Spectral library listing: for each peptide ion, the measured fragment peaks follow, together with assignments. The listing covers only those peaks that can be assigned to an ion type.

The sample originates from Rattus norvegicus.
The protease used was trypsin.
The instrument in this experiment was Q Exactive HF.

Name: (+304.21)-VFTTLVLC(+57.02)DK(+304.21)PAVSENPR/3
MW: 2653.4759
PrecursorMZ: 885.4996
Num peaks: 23
120.081 9 immonium F
175.119 10 y1
272.172 9 y2
305.214 17 intact tag
376.288 11 a1
386.215 8 y3
404.283 28 b1
551.352 8 b2
602.289 9 y5
735.435 8 b4-H2O
753.447 14 b4
848.518 8 b5-H2O
866.529 17 b5
869.447 38 y8
965.599 20 b6
1301.750 43 y9
1353.742 10 b9
1576.807 21 y11
1689.891 23 y12
1786.045 11 b10
1788.960 11 y13
2251.209 16 y17
2654.482 100 precursor
Confidence: 0.99

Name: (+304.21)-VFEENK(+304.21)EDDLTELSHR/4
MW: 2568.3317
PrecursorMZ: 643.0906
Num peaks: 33
110.071 12 immonium H
120.081 36 immonium F
175.119 30 y1
305.214 37 intact tag
312.178 8 y2
376.288 11 a1
399.210 32 y3
404.283 71 b1
512.293 50 y4
547.352 9 internal-NK(+304.21)
551.351 65 b2
623.326 9 y5-H2O
641.336 58 y5
680.393 69 b3
742.383 97 y6
742.915 8 b7^2+
791.423 9 b4-H2O
792.405 10 internal-K(+304.21)EDD
809.436 44 b4
855.468 26 y7
906.447 8 b5-NH3
923.477 10 b5
970.495 27 y8
1085.522 27 y9
1214.563 17 y10
1327.784 11 a6
1355.780 61 b6
1599.850 14 b8
1646.865 9 y11
1697.854 13 b9-NH3
1714.876 100 b9
1760.909 8 y12
1827.960 9 b10
Confidence: 0.99

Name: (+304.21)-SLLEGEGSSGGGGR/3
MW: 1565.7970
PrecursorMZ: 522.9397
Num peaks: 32
145.061 5 internal-GS
158.092 8 y1-NH3
159.076 9 internal-EG-CO
169.061 9 internal-EG-H2O
175.119 8 y1
187.071 24 internal-EG
272.135 4 y3-NH3
289.162 4 y3
305.214 7 intact tag
329.157 4 y4-NH3
346.183 13 y4
386.178 4 y5-NH3
392.246 38 b1
403.205 40 y5
477.336 14 a2
487.320 11 b2-H2O
490.237 43 y6
505.330 100 b2
577.269 25 y7
590.419 11 a3
616.279 11 y8-H2O
618.414 82 b3
634.290 82 y8
719.462 6 a4
747.458 44 b4
763.332 12 y9
802.342 13 y10-H2O
804.478 32 b5
820.354 38 y10
931.386 8 y11-H2O
933.521 6 b6
949.396 12 y11
Confidence: 0.99

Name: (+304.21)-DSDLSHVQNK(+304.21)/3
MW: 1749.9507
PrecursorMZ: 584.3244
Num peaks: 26
110.071 100 immonium H
197.103 4 internal-SH-CO
209.139 4 internal-HV-CO
225.098 3 internal-SH
237.134 4 internal-HV
305.214 7 intact tag
420.241 6 b1
451.319 14 y1
565.362 23 y2
622.300 34 b3
675.411 3 y3-H2O
676.393 16 y3-NH3
693.421 33 y3
735.384 25 b4
792.489 20 y4
794.419 10 a5
804.405 37 b5-H2O
822.415 78 b5
929.547 7 y5
931.480 16 a6
941.464 16 b6-H2O
959.474 27 b6
1016.580 5 y6
1058.543 7 b7
1186.601 5 b8
1750.954 11 precursor
Confidence: 0.99